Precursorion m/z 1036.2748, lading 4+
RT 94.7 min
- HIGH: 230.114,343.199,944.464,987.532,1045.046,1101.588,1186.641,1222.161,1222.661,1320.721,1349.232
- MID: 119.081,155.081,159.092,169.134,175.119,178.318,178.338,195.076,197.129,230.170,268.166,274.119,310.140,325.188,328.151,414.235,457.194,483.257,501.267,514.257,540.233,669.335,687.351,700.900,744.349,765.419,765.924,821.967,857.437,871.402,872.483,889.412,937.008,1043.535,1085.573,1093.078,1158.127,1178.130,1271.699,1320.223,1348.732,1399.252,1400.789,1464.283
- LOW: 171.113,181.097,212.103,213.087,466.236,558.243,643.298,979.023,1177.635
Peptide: TQLASWSDPTEETGPVAGILDTETLEK[TMT6plex]VSITEAMHR, 99%
Modifications: a TMT 6/10/11-plex tag on K27; Chemical formula: C176[13C]4H290N45[15N]O63S; Share of listed intensity explained: 91%; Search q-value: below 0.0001; Protein's organism: Homo sapiens; Order not shown by the fragments: T1-Q2, S7-D8, P9-E12, A33-H35
Explained peaks:
155.081	GP internal
159.092	Imm-W
169.134	PV-CO internal
171.113	VA internal
175.119	y_1
197.129	PV internal
212.103	b_2-H2O
213.087	b_2-NH3
230.114	b_2
230.170	whole tag
268.166	PVA internal
274.119	SW internal
310.140	PTE-H2O internal
325.188	b_3-H2O
328.151	PTE internal
343.199	b_3
414.235	b_4
457.194	PTEE internal
483.257	b_5-H2O
501.267	b_5
514.257	y_4
558.243	PTEET internal
643.298	y_5
669.335	b_6-H2O
687.351	b_6
700.900	y_10(2+)
744.349	y_6
765.419	y_11(2+)
765.924	y_11(2+) M+1
821.967	y_12(2+)
857.437	y_7
871.402	b_8-H2O
872.483	y_13(2+)
889.412	b_8
937.008	y_14(2+)
944.464	y_8
979.023	y_15-NH3(2+)
987.532	y_15(2+)
1043.535	y_9
1045.046	y_16(2+)
1093.078	y_17-NH3(2+)
1101.588	y_17(2+)
1158.127	y_18(2+)
1177.635	y_19-H2O(2+)
1178.130	y_19-NH3(2+)
1186.641	y_19(2+)
1222.161	y_20(2+)
1222.661	y_20(2+) M+1
1271.699	y_21(2+)
1320.223	y_22(2+)
1320.721	y_22(2+) M+1
1348.732	y_23(2+)
1349.232	y_23(2+) M+1
1399.252	y_24(2+)
1400.789	y_10

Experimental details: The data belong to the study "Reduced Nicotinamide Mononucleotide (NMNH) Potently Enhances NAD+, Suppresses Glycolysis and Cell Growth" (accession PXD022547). The material is from Homo sapiens. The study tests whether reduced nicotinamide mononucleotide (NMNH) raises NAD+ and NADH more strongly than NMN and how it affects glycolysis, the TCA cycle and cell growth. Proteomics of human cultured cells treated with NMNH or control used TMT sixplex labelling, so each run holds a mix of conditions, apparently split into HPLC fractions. Sample details: material: cultured cells. Proteolysis: trypsin. Precursors were fragmented using HCD; instrument: Orbitrap Fusion Lumos.